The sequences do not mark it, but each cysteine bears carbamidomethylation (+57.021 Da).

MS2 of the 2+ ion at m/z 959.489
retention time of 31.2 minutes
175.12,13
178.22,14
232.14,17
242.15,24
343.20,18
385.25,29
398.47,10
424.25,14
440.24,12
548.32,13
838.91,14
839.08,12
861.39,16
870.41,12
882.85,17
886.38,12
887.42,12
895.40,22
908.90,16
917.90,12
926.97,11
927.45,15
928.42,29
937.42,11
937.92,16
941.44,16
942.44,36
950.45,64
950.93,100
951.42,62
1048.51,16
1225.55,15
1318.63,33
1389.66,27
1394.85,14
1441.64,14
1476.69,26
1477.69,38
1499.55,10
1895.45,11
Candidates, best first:
#1 LQTVSAGNVQNEEYPIR, confident, 99%
Modifications: none
Explained intensity: 30%
Bond coverage: 9 of 16
Ions assigned: 175.12 y1; 385.25 y3; 548.32 y4; 1048.51 y8; 1318.63 y11; 1389.66 y12; 1476.69 y13; 838.91 y15 2+; 242.15 b2; 343.20 b3; 424.25 b4-H2O; 1477.69 y13 iso1

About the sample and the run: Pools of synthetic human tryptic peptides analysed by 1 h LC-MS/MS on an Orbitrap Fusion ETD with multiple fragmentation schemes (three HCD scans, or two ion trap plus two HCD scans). The sample: run type: standard. Fragmented by HCD. Origin: chemical peptide synthesis.